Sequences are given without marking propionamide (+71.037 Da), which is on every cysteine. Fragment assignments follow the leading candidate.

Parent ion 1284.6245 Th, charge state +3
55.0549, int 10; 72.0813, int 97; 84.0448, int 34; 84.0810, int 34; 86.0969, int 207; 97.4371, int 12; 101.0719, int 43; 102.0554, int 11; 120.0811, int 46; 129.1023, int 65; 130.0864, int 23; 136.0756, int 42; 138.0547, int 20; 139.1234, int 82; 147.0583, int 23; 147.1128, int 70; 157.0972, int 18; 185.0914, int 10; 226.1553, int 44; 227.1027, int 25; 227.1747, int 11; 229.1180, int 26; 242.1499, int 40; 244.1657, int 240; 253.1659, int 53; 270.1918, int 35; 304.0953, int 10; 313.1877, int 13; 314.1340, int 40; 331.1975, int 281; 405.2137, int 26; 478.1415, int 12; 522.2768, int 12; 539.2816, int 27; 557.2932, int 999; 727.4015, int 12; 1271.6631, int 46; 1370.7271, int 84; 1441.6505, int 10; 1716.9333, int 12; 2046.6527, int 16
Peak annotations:
  147.1128 y1
  244.1657 y2
  331.1975 y3
  557.2932 y5
  727.4015 y7
  270.1918 b2
  522.2768 b9^2
  1271.6631 b11
  1370.7271 b12
  129.1023 y1-H2O
  130.0864 y1-NH3
  226.1553 y2-H2O
  313.1877 y3-H2O
  157.0972 y3-H2O^2
  539.2816 y5-H2O
  253.1659 b2-NH3
  185.0914 internal SP
  227.1027 internal PE
  227.1747 internal IL
  229.1180 internal EV
  242.1499 internal LQ
  304.0953 internal CE
  314.1340 internal PES
  405.2137 internal LQY
  478.1415 internal CEC
  72.0813 imm. V
  84.0448 imm. E-H2O
  84.0810 imm. K-NH3
  86.0969 imm. L/I
  101.0719 imm. Q
  102.0554 imm. E
  120.0811 imm. F
  136.0756 imm. Y
Likeliest peptide: IRPLGFTEEVEVILQYICECECQSEGIPESPK
Confidence: good, 90%
Modified residues: only the fixed ones
Elemental formula: C168H267N41O56S3
Theoretical neutral mass: 3850.8468 Da
Precursor error: +1.3 ppm
Intensity explained: 94%
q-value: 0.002
Protein: Integrin beta-1 (ITGB1, P05556)
Location: 445-476

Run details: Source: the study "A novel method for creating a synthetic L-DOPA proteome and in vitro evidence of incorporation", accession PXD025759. Organism of origin: Homo sapiens. Experimental condition: strain: SH-SY5Y; material: cell lysate tryptic digest (pooled, untreated cells); treatment: tyrosinase conversion; dose: tyrosinase:peptide 1:1. Proteolysis: trypsin. For these measurements the instrument was Q Exactive.